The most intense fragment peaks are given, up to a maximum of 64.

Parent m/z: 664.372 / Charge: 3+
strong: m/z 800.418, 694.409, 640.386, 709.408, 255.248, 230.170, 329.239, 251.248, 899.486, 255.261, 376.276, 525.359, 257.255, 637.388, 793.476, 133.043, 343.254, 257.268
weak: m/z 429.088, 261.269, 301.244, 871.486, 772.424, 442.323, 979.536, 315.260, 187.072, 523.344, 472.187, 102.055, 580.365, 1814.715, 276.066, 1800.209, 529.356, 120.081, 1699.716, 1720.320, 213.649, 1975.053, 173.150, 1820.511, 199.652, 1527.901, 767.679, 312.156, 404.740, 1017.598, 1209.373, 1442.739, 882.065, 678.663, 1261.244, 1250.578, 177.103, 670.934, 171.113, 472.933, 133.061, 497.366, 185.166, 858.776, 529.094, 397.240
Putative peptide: (tmt)-VPVDC(cam)VLGEVGGGFK(tmt) (99%)
Mods: a TMT 6/10/11-plex tag on the N-terminus, carbamidomethylation on C5 and a TMT 6/10/11-plex tag on K15
Formula: C84[13C]8H149N19[15N]2O25S
Calculated monoisotopic mass: 1990.0963 Da
Matched intensity: 59%
Bonds covered: 12 of 14
Precursor neutral mass: 1990.094 Da
Order not fixed by the main ion series: P2-V3, G8-E9
Fragment assignments: 102.055 (E immonium), 120.081 (F immonium), 133.043 (C(cam) immonium), 171.113 (internal-LG), 187.072 (internal-GE), 230.170 (tag ion), 276.066 (internal-DC(cam)), 301.244 (a1), 312.156 (internal-PVD), 329.239 (b1), 376.276 (y1), 397.240 (y6 2+), 472.187 (internal-PVDC(cam)), 497.366 (a3), 523.344 (y2), 525.359 (b3), 580.365 (y3), 637.388 (y4), 640.386 (b4), 694.409 (y5), 772.424 (a5), 793.476 (y6), 800.418 (b5), 871.486 (a6), 899.486 (b6), 979.536 (y8)

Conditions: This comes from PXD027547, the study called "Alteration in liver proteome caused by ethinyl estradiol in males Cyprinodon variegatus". Species sampled: Cyprinodon variegatus. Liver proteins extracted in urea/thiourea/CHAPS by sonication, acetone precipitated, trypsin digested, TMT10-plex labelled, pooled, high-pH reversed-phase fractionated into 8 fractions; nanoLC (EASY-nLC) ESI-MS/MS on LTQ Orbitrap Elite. Recorded for this sample: run type: fraction series; material: liver; sex: male; TMT mix: 5 ethinyl estradiol 100 ng/L pools and 5 solvent control (DMSO) pools; time: 7 days exposure. Proteolytic enzyme: trypsin. Tandem mass spectra were obtained on LTQ Orbitrap Elite.